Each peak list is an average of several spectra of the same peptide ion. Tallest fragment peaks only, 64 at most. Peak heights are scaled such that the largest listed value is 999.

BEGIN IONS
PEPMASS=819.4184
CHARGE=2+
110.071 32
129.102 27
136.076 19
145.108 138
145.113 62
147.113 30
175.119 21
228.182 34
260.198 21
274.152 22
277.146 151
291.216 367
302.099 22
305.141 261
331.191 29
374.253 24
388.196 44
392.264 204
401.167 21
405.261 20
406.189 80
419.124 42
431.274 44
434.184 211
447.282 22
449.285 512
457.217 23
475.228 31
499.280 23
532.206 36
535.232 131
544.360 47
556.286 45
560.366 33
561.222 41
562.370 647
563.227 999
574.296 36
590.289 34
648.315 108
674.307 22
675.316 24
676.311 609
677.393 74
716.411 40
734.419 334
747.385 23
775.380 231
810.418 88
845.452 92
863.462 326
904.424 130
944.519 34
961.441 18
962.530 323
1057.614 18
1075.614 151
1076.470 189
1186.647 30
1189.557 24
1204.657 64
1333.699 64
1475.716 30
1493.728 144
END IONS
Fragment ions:
  291.216 y(1)
  392.264 y(2)
  449.285 y(3)
  562.370 y(4)
  677.393 y(5)
  734.419 y(6)
  863.462 y(7)
  962.530 y(8)
  1075.614 y(9)
  1204.657 y(10)
  1333.699 y(11)
  305.141 b(1)
  434.184 b(2)
  563.227 b(3)
  676.311 b(4)
  775.380 b(5)
  904.424 b(6)
  961.441 b(7)
  1076.470 b(8)
  1189.557 b(9)
  374.253 y(2)-H2O
  431.274 y(3)-H2O
  544.360 y(4)-H2O
  716.411 y(6)-H2O
  845.452 y(7)-H2O
  944.519 y(8)-H2O
  1057.614 y(9)-H2O
  1186.647 y(10)-H2O
  277.146 a(1)
  406.189 a(2)
  535.232 a(3)
  648.315 a(4)
  747.385 a(5)
  810.418 prec-H2O^2
  302.099 int EGD
  401.167 int VEGD
  145.108 whole tag
Proposed sequence: [iTRAQ4plex]-C[Carbamidomethyl]EEIVEGDIGTK[iTRAQ4plex]
Assignment confidence: secure
Chemical formula: C63[13C]6H116N16[15N]2O25S
Matched intensity: 88%
Bond coverage: 11 of 11
Order not fixed by the main ion series: none

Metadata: Derived from Plasmodium falciparum. Fragment ions were generated by HCD.